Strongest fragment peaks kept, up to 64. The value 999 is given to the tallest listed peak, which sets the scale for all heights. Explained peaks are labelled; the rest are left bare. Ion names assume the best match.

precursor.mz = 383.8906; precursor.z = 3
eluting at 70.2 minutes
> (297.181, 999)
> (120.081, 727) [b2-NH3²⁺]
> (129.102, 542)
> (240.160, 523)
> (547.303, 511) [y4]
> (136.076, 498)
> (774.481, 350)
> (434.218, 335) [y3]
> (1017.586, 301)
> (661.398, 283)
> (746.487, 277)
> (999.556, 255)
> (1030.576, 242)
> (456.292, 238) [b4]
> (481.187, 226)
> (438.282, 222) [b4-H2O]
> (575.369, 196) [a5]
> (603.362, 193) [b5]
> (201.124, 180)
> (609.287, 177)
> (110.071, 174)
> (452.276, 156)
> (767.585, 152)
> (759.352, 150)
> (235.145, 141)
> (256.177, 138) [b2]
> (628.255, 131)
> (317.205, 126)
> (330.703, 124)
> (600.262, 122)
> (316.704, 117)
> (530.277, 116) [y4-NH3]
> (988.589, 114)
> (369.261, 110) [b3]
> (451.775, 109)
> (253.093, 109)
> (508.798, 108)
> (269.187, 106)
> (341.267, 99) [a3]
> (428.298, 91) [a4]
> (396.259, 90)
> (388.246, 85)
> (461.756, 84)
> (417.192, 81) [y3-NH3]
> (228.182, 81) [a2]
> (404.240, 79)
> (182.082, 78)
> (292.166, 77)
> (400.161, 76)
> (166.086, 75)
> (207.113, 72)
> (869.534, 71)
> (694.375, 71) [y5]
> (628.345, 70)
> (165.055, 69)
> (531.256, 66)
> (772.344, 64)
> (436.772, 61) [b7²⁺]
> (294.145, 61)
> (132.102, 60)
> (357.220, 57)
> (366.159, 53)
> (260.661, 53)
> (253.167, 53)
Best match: RVISFIRQM [0.99]
Modifications: none; Calculated monoisotopic mass: 1148.6488 Da; Share of listed intensity explained: 29%; Bond coverage: 6 of 8; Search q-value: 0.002; Organism: Homo sapiens; Measured neutral mass: 1148.650 Da; Residues whose order the peaks leave open: R1-V2, Q8-M9

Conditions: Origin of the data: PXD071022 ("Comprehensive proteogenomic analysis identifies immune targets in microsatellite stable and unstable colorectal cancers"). Origin (species): Homo sapiens. Sample details: material: primary tumor tissue (colon); clinical group: colorectal adenocarcinoma; extract: HLA class I peptides (W6/32 immunoprecipitation). Proteolytic digestion was not part of the sample preparation. Instrument = Orbitrap Ascend.